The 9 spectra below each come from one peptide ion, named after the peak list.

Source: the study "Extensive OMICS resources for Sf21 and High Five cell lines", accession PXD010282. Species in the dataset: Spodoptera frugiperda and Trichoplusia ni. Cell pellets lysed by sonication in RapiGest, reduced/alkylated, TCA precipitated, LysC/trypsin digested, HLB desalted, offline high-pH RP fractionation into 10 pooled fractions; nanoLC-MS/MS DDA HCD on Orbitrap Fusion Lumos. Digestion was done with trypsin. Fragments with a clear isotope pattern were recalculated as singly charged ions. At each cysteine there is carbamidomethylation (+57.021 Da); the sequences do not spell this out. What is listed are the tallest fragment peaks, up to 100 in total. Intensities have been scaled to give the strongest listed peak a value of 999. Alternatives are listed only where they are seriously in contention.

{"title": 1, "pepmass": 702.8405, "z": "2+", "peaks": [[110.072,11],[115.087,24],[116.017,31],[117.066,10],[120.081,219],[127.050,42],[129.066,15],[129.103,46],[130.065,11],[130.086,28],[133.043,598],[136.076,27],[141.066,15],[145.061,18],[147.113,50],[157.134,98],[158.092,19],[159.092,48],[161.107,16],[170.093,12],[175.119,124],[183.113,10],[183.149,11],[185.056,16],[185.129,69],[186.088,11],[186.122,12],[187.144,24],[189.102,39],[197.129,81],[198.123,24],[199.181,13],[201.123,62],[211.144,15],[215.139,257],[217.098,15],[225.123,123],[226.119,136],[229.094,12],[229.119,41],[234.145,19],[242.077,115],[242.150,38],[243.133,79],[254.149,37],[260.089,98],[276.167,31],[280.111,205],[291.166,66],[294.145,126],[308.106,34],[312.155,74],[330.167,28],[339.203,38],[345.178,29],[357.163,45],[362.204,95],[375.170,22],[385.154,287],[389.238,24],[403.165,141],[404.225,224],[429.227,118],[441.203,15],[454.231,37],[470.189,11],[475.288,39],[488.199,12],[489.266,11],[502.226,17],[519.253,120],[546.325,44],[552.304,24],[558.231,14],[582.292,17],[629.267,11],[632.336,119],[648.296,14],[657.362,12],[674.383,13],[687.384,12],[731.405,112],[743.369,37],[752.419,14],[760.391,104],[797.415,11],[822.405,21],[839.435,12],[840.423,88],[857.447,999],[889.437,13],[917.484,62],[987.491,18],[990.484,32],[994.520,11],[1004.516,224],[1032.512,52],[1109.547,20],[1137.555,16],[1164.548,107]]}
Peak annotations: 147.113 -> y1, 234.145 -> y2, 291.166 -> y3, 362.204 -> y4, 475.288 -> y5, 546.325 -> y6, 674.383 -> y7, 731.405 -> y8, 917.484 -> y9, 1032.512 -> y10, 145.061 -> b2, 260.089 -> b3, 488.199 -> b5, 129.103 -> y1-H2O, 130.086 -> y1-NH3, 345.178 -> y4-NH3, 657.362 -> y7-NH3, 127.050 -> b2-H2O, 242.077 -> b3-H2O, 470.189 -> b5-H2O, 117.066 -> a2, 159.092 -> immonium W
Hits:
  GSDLDWGQALAGSK (prob. 90%)
Mods: none
Matched intensity: 15%
Observed mass: 1403.666 Da

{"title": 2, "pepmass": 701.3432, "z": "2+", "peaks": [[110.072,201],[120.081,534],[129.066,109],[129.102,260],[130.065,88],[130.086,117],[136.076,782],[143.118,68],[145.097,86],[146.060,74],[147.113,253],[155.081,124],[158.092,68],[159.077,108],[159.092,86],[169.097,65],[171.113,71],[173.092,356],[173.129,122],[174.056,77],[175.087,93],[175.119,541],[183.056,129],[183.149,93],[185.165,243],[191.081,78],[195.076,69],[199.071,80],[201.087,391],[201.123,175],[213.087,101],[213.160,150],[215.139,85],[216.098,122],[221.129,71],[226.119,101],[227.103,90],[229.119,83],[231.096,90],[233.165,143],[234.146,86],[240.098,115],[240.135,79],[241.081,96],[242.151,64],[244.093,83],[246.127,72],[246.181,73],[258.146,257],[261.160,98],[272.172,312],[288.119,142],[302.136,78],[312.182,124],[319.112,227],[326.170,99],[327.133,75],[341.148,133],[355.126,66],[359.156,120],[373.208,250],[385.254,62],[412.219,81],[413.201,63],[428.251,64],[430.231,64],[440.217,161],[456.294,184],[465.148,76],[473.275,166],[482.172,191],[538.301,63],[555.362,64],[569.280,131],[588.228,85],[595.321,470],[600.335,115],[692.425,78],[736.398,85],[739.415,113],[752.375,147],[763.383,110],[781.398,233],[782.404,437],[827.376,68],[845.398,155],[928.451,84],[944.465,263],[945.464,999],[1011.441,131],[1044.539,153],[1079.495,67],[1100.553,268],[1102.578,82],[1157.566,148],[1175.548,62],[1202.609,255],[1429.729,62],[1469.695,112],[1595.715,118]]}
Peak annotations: 175.119 -> y1, 538.301 -> y4, 595.321 -> y5, 781.398 -> y6, 944.465 -> y7, 1100.553 -> y9, 201.087 -> b2, 302.136 -> b3, 359.156 -> b4, 158.092 -> y1-NH3, 763.383 -> y6-H2O, 341.148 -> b4-H2O, 440.217 -> b5-H2O, 173.092 -> a2, 240.135 -> int(TGV-H2O), 258.146 -> int(TGV), 288.119 -> int(ETG), 136.076 -> immonium Y, 159.092 -> immonium W
Hits:
  AETGVYWGYTVR (prob. 99%)
Mods: none
Matched intensity: 30%
Observed mass: 1400.672 Da

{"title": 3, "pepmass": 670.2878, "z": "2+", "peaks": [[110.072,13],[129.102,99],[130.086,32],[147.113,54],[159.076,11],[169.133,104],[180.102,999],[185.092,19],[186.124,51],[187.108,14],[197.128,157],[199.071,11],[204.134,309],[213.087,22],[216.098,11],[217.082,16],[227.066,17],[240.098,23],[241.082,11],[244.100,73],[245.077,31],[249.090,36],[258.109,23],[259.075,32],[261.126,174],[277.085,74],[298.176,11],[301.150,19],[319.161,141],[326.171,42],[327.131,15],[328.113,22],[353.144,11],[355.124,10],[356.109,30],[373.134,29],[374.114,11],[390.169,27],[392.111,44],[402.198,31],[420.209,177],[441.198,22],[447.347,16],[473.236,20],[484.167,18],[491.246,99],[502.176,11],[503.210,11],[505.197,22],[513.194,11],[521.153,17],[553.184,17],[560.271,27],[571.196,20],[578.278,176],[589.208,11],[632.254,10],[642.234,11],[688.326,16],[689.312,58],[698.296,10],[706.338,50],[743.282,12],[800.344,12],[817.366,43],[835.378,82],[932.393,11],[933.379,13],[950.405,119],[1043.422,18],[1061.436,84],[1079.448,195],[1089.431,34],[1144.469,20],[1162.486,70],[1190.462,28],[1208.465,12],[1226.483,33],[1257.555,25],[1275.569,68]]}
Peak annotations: 147.113 -> y1, 204.134 -> y2, 319.161 -> y3, 420.209 -> y4, 491.246 -> y5, 578.278 -> y6, 706.338 -> y7, 835.378 -> y8, 950.405 -> y9, 1079.448 -> y10, 1226.483 -> y11, 261.126 -> b2, 390.169 -> b3, 505.197 -> b4, 129.102 -> y1-H2O, 130.086 -> y1-NH3, 186.124 -> y2-H2O, 187.108 -> y2-NH3, 301.150 -> y3-H2O, 402.198 -> y4-H2O, 473.236 -> y5-H2O, 560.271 -> y6-H2O, 688.326 -> y7-H2O, 689.312 -> y7-NH3, 817.366 -> y8-H2O, 932.393 -> y9-H2O, 933.379 -> y9-NH3, 1061.436 -> y10-H2O, 1162.486 -> y11-CH4SO, 1208.465 -> y11-H2O, 197.128 -> b2-CH4SO, 326.171 -> b3-CH4SO, 441.198 -> b4-CH4SO, 698.296 -> b6-CH4SO, 159.076 -> int(SA), 199.071 -> int(TD-H2O), 216.098 -> int(QS), 217.082 -> int(TD), 227.066 -> int(ED-H2O), 240.098 -> int(EQ-H2O), 245.077 -> int(ED), 249.090 -> int(M[+15.9949]E-CO), 258.109 -> int(EQ), 259.075 -> int(M[+15.9949]E-H2O), 277.085 -> int(M[+15.9949]E), 355.124 -> int(DEQ-H2O), 373.134 -> int(DEQ), 392.111 -> int(M[+15.9949]ED), 502.176 -> int(EDEQ), 521.153 -> int(M[+15.9949]EDE)
Hits:
  LM[+15.9949]EDEQSATDGK (prob. 99%)
Mods: oxidation on M2
Matched intensity: 63%
Observed mass: 1338.561 Da

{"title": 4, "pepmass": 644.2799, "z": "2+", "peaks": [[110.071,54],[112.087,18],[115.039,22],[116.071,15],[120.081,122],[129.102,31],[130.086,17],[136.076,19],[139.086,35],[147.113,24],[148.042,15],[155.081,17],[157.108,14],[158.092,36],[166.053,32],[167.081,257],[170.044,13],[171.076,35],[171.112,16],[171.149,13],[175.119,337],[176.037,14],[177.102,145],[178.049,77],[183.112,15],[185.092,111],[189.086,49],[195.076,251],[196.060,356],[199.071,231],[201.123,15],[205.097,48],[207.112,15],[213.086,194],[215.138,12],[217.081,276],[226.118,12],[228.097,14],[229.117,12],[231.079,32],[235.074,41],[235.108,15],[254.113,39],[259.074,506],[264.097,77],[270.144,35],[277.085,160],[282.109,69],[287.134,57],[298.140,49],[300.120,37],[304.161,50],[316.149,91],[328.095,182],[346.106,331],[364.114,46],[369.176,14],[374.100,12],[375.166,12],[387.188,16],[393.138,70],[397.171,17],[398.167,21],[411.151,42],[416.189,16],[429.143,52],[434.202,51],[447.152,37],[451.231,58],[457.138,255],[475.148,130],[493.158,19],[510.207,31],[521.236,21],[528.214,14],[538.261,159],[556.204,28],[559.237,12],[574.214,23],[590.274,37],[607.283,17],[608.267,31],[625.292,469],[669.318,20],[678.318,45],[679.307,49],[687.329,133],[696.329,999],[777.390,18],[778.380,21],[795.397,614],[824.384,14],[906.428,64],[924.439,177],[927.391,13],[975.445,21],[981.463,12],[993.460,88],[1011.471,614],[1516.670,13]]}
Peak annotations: 175.119 -> y1, 304.161 -> y2, 451.231 -> y3, 538.261 -> y4, 625.292 -> y5, 696.329 -> y6, 795.397 -> y7, 924.439 -> y8, 1011.471 -> y9, 277.085 -> b2, 364.114 -> b3, 493.158 -> b4, 157.108 -> y1-H2O, 158.092 -> y1-NH3, 287.134 -> y2-NH3, 434.202 -> y3-NH3, 521.236 -> y4-NH3, 607.283 -> y5-H2O, 608.267 -> y5-NH3, 678.318 -> y6-H2O, 679.307 -> y6-NH3, 777.390 -> y7-H2O, 906.428 -> y8-H2O, 993.460 -> y9-H2O, 213.086 -> b2-CH4SO, 259.074 -> b2-H2O, 300.120 -> b3-CH4SO, 346.106 -> b3-H2O, 475.148 -> b4-H2O, 574.214 -> b5-H2O, 171.112 -> int(VA), 189.086 -> int(SE-CO), 199.071 -> int(SE-H2O), 201.123 -> int(EV-CO), 207.112 -> int(SF-CO), 217.081 -> int(SE), 229.117 -> int(EV), 235.074 -> int(M[+15.9949]S), 235.108 -> int(SF), 298.140 -> int(SEV-H2O), 316.149 -> int(SEV), 387.188 -> int(SEVA), 112.087 -> immonium R-NH3, 120.081 -> immonium F
Hits:
  EM[+15.9949]SEVASSFER (prob. 99%)
Mods: oxidation on M2
Matched intensity: 68%
Observed mass: 1286.545 Da

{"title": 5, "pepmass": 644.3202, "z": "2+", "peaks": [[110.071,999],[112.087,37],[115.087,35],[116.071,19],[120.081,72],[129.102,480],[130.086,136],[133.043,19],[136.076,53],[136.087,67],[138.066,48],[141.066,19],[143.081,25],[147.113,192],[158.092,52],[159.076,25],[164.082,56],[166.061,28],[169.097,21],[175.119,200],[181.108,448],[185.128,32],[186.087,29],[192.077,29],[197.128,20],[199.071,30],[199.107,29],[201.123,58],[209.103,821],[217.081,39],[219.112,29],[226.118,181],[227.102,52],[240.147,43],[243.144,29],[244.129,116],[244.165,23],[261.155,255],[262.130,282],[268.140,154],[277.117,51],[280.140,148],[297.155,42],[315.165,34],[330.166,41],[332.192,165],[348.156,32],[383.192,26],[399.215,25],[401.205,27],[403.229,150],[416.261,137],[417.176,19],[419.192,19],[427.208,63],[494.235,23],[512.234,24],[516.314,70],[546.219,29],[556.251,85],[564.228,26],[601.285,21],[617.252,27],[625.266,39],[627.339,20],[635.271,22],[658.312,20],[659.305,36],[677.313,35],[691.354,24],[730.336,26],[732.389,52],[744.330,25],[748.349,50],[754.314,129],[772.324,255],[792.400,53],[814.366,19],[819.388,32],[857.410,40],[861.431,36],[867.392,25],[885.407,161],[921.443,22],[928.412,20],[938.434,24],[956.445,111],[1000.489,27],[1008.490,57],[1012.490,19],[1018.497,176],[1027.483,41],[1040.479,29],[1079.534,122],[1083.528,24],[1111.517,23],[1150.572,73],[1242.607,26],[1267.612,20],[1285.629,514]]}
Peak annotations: 147.113 -> y1, 261.155 -> y2, 332.192 -> y3, 403.229 -> y4, 516.314 -> y5, 732.389 -> y7, 861.431 -> y8, 1008.490 -> y9, 1079.534 -> y10, 1150.572 -> y11, 209.103 -> b2, 280.140 -> b3, 427.208 -> b4, 556.251 -> b5, 772.324 -> b7, 885.407 -> b8, 956.445 -> b9, 1027.483 -> b10, 129.102 -> y1-H2O, 130.086 -> y1-NH3, 243.144 -> y2-H2O, 244.129 -> y2-NH3, 315.165 -> y3-NH3, 627.339 -> y6-H2O, 262.130 -> b3-H2O, 625.266 -> b6-H2O, 754.314 -> b7-H2O, 867.392 -> b8-H2O, 938.434 -> b9-H2O, 181.108 -> a2, 399.215 -> a4, 744.330 -> a7, 857.410 -> a8, 115.087 -> int(AA-CO), 143.081 -> int(AA), 158.092 -> int(AN-CO), 185.128 -> int(LA), 186.087 -> int(AN), 199.071 -> int(ES-H2O), 217.081 -> int(ES), 219.112 -> int(AF), 277.117 -> int(FE), 330.166 -> int(SEL), 348.156 -> int(AFE), 401.205 -> int(SELA), 419.192 -> int(AAFE), 110.071 -> immonium H, 120.081 -> immonium F
Hits:
  HAAFESELAANK (prob. 99%)
Mods: none
Matched intensity: 69%
Observed mass: 1286.626 Da

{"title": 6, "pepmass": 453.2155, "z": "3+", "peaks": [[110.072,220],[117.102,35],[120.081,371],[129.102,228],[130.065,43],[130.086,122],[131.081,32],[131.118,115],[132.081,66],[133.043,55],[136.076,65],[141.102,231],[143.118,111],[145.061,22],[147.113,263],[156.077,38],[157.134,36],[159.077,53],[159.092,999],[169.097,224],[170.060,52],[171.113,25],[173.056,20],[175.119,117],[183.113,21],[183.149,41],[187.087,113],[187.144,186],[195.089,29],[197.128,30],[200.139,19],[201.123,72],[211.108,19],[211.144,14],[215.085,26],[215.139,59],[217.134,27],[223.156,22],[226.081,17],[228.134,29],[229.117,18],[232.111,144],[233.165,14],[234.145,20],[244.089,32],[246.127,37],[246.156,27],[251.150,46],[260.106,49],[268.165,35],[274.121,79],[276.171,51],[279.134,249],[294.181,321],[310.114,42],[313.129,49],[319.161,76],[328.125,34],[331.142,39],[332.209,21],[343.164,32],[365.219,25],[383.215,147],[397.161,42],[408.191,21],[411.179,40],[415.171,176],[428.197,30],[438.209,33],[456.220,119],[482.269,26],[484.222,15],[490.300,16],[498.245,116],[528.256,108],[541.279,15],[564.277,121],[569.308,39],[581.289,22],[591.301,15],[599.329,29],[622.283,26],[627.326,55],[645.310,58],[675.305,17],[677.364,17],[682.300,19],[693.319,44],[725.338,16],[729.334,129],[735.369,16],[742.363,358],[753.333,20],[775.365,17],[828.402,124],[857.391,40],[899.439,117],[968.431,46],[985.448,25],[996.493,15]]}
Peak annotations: 175.119 -> y1, 246.156 -> y2, 383.215 -> y3, 498.245 -> y4, 645.310 -> y5, 742.363 -> y6, 857.391 -> y7, 985.448 -> y8, 274.121 -> b2, 725.338 -> y6-NH3, 968.431 -> y8-NH3, 484.222 -> b4-NH3, 246.127 -> a2, 110.072 -> immonium H, 120.081 -> immonium F, 133.043 -> immonium C(cam)
Hits:
  LCVQDPFDHAR (prob. 99%)
Mods: only the fixed ones
Matched intensity: 22%
Observed mass: 1356.625 Da

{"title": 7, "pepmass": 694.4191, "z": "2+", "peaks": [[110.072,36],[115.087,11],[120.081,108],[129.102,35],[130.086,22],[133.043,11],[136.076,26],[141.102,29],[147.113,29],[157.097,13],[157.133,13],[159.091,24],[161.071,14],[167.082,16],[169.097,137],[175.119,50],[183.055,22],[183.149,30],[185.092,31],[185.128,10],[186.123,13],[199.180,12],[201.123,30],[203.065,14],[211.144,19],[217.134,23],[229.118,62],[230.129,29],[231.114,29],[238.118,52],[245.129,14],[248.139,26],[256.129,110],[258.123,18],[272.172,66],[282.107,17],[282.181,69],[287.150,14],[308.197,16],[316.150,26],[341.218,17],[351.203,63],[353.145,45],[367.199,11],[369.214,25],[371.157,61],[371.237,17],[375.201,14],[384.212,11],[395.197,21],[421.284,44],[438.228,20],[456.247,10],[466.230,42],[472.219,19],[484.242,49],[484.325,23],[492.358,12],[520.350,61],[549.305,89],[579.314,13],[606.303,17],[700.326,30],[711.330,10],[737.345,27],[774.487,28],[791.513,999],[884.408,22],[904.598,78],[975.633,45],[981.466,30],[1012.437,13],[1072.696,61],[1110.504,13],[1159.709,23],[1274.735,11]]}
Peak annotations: 175.119 -> y1, 272.172 -> y2, 371.237 -> y3, 484.325 -> y4, 791.513 -> y7, 904.598 -> y8, 975.633 -> y9, 1072.696 -> y10, 1159.709 -> y11, 1274.735 -> y12, 229.118 -> b2, 316.150 -> b3, 484.242 -> b5, 774.487 -> y7-NH3, 395.197 -> b4-H2O, 466.230 -> b5-H2O, 579.314 -> b6-H2O, 201.123 -> a2, 456.247 -> a5, 141.102 -> int(PA-CO), 157.097 -> int(SP-CO), 157.133 -> int(AL-CO), 167.082 -> int(SP-H2O), 169.097 -> int(PA), 183.149 -> int(LP-CO), 185.092 -> int(SP), 185.128 -> int(AL), 203.065 -> int(DS), 211.144 -> int(LP), 238.118 -> int(SPA-H2O), 256.129 -> int(SPA), 282.181 -> int(PAL), 308.197 -> int(LPP), 369.214 -> int(SPAL), 371.157 -> int(DSPA), 421.284 -> int(LPPI), 520.350 -> int(PPILV)
Hits:
  IDSPALPPILVPR (prob. 99%)
Mods: none
Matched intensity: 71%
Observed mass: 1386.824 Da

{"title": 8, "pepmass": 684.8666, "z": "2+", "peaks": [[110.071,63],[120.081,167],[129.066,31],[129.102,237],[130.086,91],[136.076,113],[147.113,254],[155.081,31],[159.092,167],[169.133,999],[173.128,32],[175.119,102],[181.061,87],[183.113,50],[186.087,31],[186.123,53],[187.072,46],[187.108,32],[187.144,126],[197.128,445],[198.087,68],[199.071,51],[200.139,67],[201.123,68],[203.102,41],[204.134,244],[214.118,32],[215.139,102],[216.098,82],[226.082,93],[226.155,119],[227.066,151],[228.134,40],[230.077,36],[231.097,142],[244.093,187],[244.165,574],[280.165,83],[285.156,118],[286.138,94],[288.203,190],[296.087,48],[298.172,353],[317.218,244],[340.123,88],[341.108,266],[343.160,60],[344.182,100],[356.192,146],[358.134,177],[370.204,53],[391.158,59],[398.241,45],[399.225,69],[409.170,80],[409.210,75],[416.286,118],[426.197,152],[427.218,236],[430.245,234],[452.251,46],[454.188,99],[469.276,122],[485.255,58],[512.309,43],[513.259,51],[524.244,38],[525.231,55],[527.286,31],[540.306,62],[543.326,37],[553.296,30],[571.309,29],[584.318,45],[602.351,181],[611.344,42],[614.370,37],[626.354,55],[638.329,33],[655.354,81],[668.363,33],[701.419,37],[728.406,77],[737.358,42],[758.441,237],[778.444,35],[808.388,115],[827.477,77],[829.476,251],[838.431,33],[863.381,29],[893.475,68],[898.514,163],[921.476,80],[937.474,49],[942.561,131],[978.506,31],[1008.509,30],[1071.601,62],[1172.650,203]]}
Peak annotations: 147.113 -> y1, 244.165 -> y2, 430.245 -> y3, 543.326 -> y4, 614.370 -> y5, 728.406 -> y6, 827.477 -> y7, 898.514 -> y8, 244.093 -> b2, 358.134 -> b3, 129.102 -> y1-H2O, 130.086 -> y1-NH3, 226.155 -> y2-H2O, 356.192 -> y6-NH3²⁺, 226.082 -> b2-H2O, 227.066 -> b2-NH3, 340.123 -> b3-H2O, 341.108 -> b3-NH3, 454.188 -> b4-NH3, 524.244 -> b5-H2O, 525.231 -> b5-NH3, 737.358 -> b7-H2O, 808.388 -> b8-H2O, 921.476 -> b9-H2O, 216.098 -> a2, 285.156 -> int(AVN), 343.160 -> int(DNI), 398.241 -> int(NIAV), 159.092 -> immonium W
Hits:
  QDNIAVNALWPK (prob. 99%)
Mods: none
Matched intensity: 35%
Observed mass: 1367.719 Da

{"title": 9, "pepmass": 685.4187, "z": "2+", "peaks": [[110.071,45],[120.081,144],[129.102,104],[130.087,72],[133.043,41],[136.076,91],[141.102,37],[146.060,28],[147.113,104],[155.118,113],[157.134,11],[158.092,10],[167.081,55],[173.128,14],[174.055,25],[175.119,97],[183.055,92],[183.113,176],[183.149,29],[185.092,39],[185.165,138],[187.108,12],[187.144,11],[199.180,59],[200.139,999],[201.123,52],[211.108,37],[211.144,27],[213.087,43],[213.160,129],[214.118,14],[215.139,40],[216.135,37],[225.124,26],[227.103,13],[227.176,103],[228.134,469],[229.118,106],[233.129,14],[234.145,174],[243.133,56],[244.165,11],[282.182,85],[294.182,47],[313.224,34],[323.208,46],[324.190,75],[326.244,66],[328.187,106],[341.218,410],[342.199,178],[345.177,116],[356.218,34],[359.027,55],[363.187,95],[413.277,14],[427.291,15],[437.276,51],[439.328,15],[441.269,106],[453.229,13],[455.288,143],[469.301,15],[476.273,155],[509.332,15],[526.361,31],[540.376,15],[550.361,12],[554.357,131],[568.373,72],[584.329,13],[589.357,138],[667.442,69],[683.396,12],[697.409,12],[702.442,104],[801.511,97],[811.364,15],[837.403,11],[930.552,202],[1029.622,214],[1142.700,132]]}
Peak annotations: 147.113 -> y1, 234.145 -> y2, 363.187 -> y3, 476.273 -> y4, 589.357 -> y5, 702.442 -> y6, 801.511 -> y7, 930.552 -> y8, 1029.622 -> y9, 1142.700 -> y10, 228.134 -> b2, 341.218 -> b3, 129.102 -> y1-H2O, 130.087 -> y1-NH3, 216.135 -> y2-H2O, 345.177 -> y3-H2O, 211.108 -> b2-NH3, 323.208 -> b3-H2O, 324.190 -> b3-NH3, 200.139 -> a2, 313.224 -> a3, 185.165 -> int(LV-CO), 199.180 -> int(LL-CO), 201.123 -> int(VE-CO), 213.160 -> int(LV), 215.139 -> int(LE-CO), 225.124 -> int(LE-H2O), 227.176 -> int(LL), 229.118 -> int(VE), 243.133 -> int(LE), 326.244 -> int(LLV), 328.187 -> int(VEV), 356.218 -> int(LLE), 439.328 -> int(VLLL), 441.269 -> int(LVEV), 455.288 -> int(LLVE), 469.301 -> int(LLLE)
Hits:
  NLLVEVLLLESK (prob. 99%)
Mods: none
Matched intensity: 71%
Observed mass: 1368.823 Da